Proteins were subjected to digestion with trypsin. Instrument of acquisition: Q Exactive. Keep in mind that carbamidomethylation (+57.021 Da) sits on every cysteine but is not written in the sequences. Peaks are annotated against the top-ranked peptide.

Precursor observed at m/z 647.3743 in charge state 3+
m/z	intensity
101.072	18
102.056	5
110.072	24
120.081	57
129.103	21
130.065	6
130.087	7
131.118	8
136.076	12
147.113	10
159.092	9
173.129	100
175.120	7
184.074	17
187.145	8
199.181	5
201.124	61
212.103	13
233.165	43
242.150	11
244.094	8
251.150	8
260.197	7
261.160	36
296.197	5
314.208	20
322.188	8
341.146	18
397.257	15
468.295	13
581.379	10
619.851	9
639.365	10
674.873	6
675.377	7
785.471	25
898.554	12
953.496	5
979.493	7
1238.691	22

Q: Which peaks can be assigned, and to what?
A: 147.113 = y1 +K, 260.197 = y2 +L, 397.257 = y3 +H, 468.295 = y4 +A, 581.379 = y5 +L, 785.471 = y7 +GF, 898.554 = y8 +L, 1238.691 = y11 +PNE, 619.851 = y11^2+, 201.124 = b2 +SL, 314.208 = b3 +L, 129.103 = y1-H2O, 130.087 = y1-NH3, 674.873 = y12-H2O^2+, 296.197 = b3-H2O, 173.129 = a2, 212.103 = int(PN), 233.165 = int(LF-CO), 242.150 = int(LQ), 244.094 = int(NE), 251.150 = int(HL), 261.160 = int(LF), 322.188 = int(LAH), 341.146 = int(PNE), 101.072 = Imm-Q, 102.056 = Imm-E, 110.072 = Imm-H, 120.081 = Imm-F, 675.377 = y12-H2O^2+ isotope

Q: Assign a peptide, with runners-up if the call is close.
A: SLLFLQPNELGFLAHLK
Confidence in the match: confident